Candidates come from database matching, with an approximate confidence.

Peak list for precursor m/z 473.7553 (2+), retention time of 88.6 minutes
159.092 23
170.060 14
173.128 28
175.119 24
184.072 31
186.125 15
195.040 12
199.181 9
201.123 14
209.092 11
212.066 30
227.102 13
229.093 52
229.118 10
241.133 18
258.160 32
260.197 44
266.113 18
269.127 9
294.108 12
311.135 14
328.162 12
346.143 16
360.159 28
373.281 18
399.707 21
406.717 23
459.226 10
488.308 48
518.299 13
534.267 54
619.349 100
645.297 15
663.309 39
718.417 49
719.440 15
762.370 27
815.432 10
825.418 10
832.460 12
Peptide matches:
1. NNVMDIIK, probability 0.99
Mods: none
Monoisotopic mass: 945.4954 Da
Cleavages seen: 6 of 7
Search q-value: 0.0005
Order not shown by the fragments: I7-K8
Annotated peaks: y2 at 260.197; y3 at 373.281; y4 at 488.308; y5 at 619.349; y6 at 718.417; y7 at 832.460; b2 at 229.093; b3 at 328.162; y7-NH3 at 815.432; b2-NH3 at 212.066; b3-NH3 at 311.135; internal DI-CO at 201.123; internal DI at 229.118; internal VMD at 346.143; internal MDI at 360.159; internal VMDI at 459.226

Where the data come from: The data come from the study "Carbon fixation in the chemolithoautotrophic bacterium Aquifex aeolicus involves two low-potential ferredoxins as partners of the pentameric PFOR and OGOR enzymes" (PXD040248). The sample comes from Aquifex aeolicus. Sample conditions: strain: VF5; material: cells; medium: SME mineral medium with thiosulfate under H2/CO2; time: late exponential phase; extract: total protein extract (5% SDS), S-Trap digestion. The protease here was trypsin. MS/MS on Q Exactive, fragmentation by HCD.